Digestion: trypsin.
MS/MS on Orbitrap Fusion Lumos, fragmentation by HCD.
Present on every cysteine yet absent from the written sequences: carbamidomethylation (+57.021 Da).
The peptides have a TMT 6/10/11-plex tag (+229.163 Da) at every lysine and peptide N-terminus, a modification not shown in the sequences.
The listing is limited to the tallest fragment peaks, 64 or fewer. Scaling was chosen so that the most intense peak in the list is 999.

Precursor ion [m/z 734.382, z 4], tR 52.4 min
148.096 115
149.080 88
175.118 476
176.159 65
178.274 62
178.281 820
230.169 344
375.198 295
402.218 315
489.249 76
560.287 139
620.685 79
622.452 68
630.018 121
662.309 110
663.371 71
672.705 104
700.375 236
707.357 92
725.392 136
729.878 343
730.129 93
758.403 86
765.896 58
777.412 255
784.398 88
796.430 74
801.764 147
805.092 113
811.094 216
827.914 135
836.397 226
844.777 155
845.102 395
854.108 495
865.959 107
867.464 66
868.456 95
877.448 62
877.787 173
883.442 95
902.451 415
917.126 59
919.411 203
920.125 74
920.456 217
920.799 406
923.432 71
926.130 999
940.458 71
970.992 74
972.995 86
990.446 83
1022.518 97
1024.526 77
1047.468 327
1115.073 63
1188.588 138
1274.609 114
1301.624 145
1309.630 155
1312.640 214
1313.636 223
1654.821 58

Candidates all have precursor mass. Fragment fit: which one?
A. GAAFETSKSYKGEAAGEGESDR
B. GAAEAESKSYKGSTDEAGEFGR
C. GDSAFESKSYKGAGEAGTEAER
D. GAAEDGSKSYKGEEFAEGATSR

Answer: C
Matches (b and y ions) = 3 for A, 4 for B, 27 for C and 3 for D.

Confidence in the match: near certain, 99%
Interpreted peaks: 854.108 b(19)+++; 175.118 y(1)+; 920.799 b(21)+++; 845.102 y(20)+++; 230.169 cleaved tag; 729.878 precursor-H2O++++; 1047.468 y(11)+; 402.218 b(2)+; 375.198 y(3)+; 777.412 b(17)+++; 700.375 y(16)+++; 836.397 b(6)+; 811.094 b(18)+++; 919.411 y(9)+; 877.787 b(20)+++; 560.287 b(4)+; 827.914 y(14)++; 630.018 b(11)+++; 662.309 y(6)+; 672.705 b(13)+++; 883.442 y(21)+++; 730.129 precursor-NH3++++; 707.357 b(5)+; 784.398 y(13)++; 758.403 b(16)+++; 990.446 y(10)+; 489.249 b(3)+; 923.432 b(7)+; 1654.821 y(14)+; 765.896 b(10)++